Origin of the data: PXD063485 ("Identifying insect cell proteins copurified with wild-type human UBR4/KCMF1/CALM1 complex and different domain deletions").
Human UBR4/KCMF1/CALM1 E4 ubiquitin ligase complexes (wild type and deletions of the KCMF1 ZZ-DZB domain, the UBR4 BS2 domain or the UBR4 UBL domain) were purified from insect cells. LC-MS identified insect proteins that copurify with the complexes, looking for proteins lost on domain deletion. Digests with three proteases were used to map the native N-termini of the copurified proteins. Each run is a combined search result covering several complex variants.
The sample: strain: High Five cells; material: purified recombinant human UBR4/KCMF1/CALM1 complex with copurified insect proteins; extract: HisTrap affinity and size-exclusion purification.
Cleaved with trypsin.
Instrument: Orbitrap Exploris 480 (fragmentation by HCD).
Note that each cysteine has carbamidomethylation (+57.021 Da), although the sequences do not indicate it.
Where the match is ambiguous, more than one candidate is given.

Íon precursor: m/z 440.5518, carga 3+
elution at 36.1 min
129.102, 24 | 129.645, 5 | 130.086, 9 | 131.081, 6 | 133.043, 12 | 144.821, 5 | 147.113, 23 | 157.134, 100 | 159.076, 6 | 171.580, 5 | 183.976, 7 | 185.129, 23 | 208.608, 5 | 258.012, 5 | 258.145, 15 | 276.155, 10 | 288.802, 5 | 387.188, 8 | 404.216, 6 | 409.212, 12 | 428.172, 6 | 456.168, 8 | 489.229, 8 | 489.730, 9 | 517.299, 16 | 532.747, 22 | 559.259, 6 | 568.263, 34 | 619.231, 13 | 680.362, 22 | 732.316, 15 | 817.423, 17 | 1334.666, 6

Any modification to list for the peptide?
No.

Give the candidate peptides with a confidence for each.
ALASCHYIQEK, 0.99

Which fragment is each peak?
y1-H2O = 129.102, y1-NH3 = 130.086, internal AS-CO = 131.081, immonium C(cam) = 133.043, y1 = 147.113, a2 = 157.134, internal AS = 159.076, b2 = 185.129, y2-H2O = 258.145, y2 = 276.155, y3-NH3 = 387.188, y3 = 404.216, y6++ = 409.212, internal ASCH = 456.168, y7++ = 489.229, y7++ isotope = 489.730, y4 = 517.299, y8++ = 532.747, y9-H2O++ = 559.259, y9++ = 568.263, y5 = 680.362, y6 = 817.423